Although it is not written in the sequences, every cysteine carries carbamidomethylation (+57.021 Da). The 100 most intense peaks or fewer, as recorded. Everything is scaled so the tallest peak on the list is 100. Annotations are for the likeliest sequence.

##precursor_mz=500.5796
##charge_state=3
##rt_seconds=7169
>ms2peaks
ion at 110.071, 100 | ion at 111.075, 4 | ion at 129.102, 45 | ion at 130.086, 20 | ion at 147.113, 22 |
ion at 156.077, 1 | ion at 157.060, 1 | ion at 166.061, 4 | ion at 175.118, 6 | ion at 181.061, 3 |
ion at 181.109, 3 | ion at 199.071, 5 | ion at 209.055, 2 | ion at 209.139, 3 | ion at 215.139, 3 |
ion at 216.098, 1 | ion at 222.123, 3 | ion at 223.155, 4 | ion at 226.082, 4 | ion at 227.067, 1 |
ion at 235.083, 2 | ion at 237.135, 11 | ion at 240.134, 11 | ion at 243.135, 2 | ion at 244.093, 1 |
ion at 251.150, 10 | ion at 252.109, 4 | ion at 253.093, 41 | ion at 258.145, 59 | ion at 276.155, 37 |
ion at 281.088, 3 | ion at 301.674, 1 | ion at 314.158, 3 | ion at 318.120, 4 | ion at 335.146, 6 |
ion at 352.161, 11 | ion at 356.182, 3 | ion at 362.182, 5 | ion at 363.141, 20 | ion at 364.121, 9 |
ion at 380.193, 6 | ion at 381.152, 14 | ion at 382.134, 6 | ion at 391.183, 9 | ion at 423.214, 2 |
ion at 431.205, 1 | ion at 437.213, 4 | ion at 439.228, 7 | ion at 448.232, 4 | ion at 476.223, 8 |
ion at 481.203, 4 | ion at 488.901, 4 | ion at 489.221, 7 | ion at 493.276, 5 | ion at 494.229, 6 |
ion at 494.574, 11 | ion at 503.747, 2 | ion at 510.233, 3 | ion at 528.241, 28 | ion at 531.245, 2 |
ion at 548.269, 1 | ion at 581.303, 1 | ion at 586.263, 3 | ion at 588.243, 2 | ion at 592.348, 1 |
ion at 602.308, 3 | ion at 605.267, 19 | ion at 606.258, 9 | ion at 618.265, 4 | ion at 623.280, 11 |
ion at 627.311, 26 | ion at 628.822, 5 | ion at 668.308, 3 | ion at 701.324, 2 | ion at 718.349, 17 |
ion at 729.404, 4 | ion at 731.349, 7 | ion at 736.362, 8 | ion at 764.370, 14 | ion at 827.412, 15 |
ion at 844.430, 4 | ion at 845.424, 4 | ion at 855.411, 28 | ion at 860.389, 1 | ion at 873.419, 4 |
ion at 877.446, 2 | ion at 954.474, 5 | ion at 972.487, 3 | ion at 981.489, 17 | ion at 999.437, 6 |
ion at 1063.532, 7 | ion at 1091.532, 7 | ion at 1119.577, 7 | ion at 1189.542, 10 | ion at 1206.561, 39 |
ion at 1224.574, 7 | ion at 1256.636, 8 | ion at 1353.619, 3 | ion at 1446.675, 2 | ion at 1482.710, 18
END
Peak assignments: y1 +K (147.113), y2 +E (276.155), y3 +D (391.183), y4 +H (528.241), y5 +V (627.311), y5++ (314.158), y6 +H (764.370), y7 +I (877.446), y7++ (439.228), y8++ +E (503.747), y9 +L (1119.577), y10 +H (1256.636), y10++ (628.822), b2 +EN (244.093), b3 +H (381.152), b4 +L (494.229), b5 +E (623.280), b6 +I (736.362), b7 +H (873.419), b7++ (437.213), b8 +V (972.487), b10 +HD (1224.574), b11 +E (1353.619), y1-H2O (129.102), y1-NH3 (130.086), y2-H2O (258.145), y4-H2O (510.233), b2-H2O (226.082), b2-NH3 (227.067), b3-H2O (363.141), b3-NH3 (364.121), b4-H2O (476.223), b5-H2O (605.267), b5-NH3 (606.258), b6-H2O (718.349), b7-H2O (855.411), b8-H2O (954.474), b9-H2O (1091.532), b10-H2O (1206.561), b11-H2O++ (668.308), a2 (216.098), a7 (845.424), prec-H2O+++ (494.574), HV-CO internal (209.139), LE-CO internal (215.139), HL-CO internal (223.155), HV internal (237.135), LE internal (243.135), HL internal (251.150), NH internal (252.109), HD internal (253.093), VHD internal (352.161), HLE-H2O internal (362.182), HLE internal (380.193), HDE internal (382.134), VHDE internal (481.203), HVHD internal (489.221), HLEI internal (493.276), immonium H (110.071), immonium H 13C (111.075)
Peptide call: ENHLEIHVHDEK (confidence 99%)
Chemical formula: C64H98N20O22; Intensity explained: 81%; From protein: Cytosol aminopeptidase (pepA, O25294); Taxon: Helicobacter pylori; Precursor neutral mass: 1498.717 Da

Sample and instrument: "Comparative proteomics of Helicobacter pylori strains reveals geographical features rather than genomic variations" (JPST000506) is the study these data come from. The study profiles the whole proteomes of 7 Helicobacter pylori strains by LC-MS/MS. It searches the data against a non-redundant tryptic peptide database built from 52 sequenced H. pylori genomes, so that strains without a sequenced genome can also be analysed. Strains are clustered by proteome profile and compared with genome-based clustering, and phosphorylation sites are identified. Experimental condition: organism: Helicobacter pylori. Digestion protease: trypsin.